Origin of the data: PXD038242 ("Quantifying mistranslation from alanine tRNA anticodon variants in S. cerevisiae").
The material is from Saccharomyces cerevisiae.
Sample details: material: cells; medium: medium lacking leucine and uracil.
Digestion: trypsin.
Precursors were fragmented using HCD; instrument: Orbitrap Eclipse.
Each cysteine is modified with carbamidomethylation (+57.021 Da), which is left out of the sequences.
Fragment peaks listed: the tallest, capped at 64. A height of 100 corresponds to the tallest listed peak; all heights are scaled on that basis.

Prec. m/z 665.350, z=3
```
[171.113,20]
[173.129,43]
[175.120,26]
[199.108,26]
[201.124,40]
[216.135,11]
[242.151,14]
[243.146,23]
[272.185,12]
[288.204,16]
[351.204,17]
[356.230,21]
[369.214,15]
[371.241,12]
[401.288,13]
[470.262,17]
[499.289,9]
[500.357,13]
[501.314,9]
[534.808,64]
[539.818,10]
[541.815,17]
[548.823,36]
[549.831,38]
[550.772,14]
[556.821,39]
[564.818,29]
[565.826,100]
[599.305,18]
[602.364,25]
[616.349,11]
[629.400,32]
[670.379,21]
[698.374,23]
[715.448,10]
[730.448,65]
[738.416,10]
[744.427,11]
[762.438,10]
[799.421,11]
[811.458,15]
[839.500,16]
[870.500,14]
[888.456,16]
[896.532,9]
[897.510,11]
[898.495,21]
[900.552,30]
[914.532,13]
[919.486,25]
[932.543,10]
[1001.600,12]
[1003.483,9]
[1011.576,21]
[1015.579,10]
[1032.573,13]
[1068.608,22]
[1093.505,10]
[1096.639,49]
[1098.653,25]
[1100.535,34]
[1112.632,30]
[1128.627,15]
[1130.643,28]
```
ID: AK(ac)PITGGLNPDNSNDIK(ac)R, 40%
Identified fragments: 175.120 (y1); 242.151 (b2); 550.772 (y9 2+); 888.456 (y7); 1003.483 (y8); 1100.535 (y9)